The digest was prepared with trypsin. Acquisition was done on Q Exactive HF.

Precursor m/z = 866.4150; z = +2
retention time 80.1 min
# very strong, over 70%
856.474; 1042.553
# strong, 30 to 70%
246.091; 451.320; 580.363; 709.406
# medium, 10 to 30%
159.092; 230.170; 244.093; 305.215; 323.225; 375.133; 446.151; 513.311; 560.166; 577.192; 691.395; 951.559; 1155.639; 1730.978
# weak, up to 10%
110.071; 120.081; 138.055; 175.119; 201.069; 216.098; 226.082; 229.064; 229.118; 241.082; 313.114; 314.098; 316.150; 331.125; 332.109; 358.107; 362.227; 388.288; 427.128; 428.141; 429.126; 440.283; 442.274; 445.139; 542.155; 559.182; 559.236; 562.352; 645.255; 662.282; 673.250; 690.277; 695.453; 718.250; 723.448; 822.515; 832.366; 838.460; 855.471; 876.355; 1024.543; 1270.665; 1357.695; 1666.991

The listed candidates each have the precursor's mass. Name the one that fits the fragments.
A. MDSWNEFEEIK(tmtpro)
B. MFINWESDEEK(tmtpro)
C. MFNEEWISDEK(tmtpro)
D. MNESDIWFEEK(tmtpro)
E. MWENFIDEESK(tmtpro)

MNESDIWFEEK(tmtpro) (D). The counts of b and y ions that match are 1 for A, 3 for B, 2 for C, 13 for D and 2 for E.

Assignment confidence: very high, 99%
Labelled peaks:
120.081,imm F
159.092,imm W
216.098,internal NE-CO
226.082,internal NE-H2O
229.064,b2-NH3
229.118,internal DI
244.093,internal NE
246.091,b2
305.215,tag ion
313.114,internal NES-H2O
314.098,internal ESD-H2O
316.150,internal SDI
331.125,internal NES
332.109,internal ESD
358.107,b3-NH3
375.133,b3
445.139,b4-NH3
446.151,internal NESD
451.320,y1
559.182,b5-H2O
560.166,b5-NH3
562.352,y2-H2O
577.192,b5
580.363,y2
662.282,a6
673.250,b6-NH3
690.277,b6
691.395,y3-H2O
709.406,y3
838.460,y4-H2O
856.474,y4
876.355,b7
1024.543,y5-H2O
1042.553,y5
1155.639,y6
1270.665,y7
1357.695,y8